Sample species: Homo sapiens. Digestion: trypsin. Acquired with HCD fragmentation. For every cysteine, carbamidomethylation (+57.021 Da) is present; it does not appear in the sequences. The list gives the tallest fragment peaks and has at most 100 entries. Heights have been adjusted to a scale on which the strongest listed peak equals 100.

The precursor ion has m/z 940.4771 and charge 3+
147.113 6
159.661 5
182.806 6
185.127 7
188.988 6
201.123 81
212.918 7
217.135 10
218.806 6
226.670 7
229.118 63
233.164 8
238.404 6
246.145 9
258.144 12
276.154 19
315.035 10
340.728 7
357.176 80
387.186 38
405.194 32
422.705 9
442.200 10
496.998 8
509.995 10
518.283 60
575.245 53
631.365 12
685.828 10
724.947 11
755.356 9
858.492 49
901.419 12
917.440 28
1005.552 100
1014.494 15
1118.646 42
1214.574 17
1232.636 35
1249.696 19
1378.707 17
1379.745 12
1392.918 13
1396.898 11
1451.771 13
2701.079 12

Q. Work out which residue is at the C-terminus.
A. Lysine, K.

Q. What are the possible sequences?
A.
1. DIQPFSQDPTQLAEMIFNLLLEEK [near certain]

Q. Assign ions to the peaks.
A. 1005.55 y8 | 201.12 a2 | 357.18 b3 | 229.12 b2 | 518.28 y4 | 575.25 internal PFSQD | 858.49 y7 | 1118.65 y9 | 387.19 y3-18 | 405.19 y3 | 1249.70 y10 | 276.15 y2 | 1378.71 y11 | 258.14 y2-18 | 631.37 y5 | 185.13 internal LA | 147.11 y1

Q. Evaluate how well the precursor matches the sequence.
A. Theory gives m/z 940.4772; the error is then -0.2 ppm.

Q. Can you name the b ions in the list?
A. b2 and b3.

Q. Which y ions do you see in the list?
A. y1, y2, y3, y4, y5, y7, y8, y9, y10 and y11.

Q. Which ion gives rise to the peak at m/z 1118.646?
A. The signal at m/z 1118.646 corresponds to y9, namely the last 9 residues (IFNLLLEEK), charge 1+.